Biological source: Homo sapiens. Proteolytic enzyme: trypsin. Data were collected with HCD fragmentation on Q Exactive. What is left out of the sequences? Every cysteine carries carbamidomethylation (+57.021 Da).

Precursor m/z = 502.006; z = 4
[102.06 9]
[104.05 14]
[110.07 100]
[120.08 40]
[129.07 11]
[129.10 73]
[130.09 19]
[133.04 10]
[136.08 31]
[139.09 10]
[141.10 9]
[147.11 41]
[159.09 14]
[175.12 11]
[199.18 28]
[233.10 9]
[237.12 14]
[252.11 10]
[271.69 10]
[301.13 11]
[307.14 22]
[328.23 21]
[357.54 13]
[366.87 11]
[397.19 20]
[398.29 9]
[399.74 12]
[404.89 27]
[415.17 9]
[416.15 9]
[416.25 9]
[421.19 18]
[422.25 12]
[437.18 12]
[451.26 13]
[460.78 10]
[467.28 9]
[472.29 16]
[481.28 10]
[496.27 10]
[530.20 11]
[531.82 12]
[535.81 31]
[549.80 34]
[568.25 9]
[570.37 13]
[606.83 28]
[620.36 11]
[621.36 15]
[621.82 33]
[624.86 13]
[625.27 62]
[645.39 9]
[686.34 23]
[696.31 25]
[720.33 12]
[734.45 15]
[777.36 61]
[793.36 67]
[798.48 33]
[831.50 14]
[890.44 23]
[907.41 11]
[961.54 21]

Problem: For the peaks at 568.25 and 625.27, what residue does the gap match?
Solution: Gap: 57.02 | Match: glycine (G) | Residue mass: 57.02

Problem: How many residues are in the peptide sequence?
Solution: The peptide has 17 residues.

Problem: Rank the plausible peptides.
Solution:
* RKLTALDYHNPAGFNCK | confident, 99%

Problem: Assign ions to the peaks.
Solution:
| m/z | ion |
|---|---|
| 110.07 | imm. H |
| 120.08 | imm. F |
| 129.07 | AG internal |
| 129.10 | y1-H2O |
| 130.09 | y1-NH3 |
| 133.04 | imm. C(cam) |
| 136.08 | imm. Y |
| 147.11 | y1 |
| 252.11 | HN internal |
| 301.13 | YH internal |
| 307.14 | y2 |
| 366.87 | b9(3+) |
| 397.19 | y7(2+) |
| 398.29 | b3 |
| 399.74 | b7(2+) |
| 404.89 | b10(3+) |
| 415.17 | YHN internal |
| 416.15 | DYH internal |
| 421.19 | y3 |
| 481.28 | b8(2+) |
| 530.20 | DYHN internal |
| 549.80 | b9(2+) |
| 568.25 | y4 |
| 570.37 | b5 |
| 606.83 | b10(2+) |
| 625.27 | y5 |
| 696.31 | y6 |
| 793.36 | y7 |
| 798.48 | b7 |
| 907.41 | y8 |
| 961.54 | b8 |

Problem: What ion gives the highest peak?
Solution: The peak at m/z 110.07 belongs to imm. H, i.e. the immonium ion of histidine.

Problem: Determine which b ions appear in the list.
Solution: b3, b5, b7, b8, b9 and b10.

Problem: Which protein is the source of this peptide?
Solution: RNA transcription, translation and transport factor protein (RTRAF, Q9Y224), residues 4 to 20.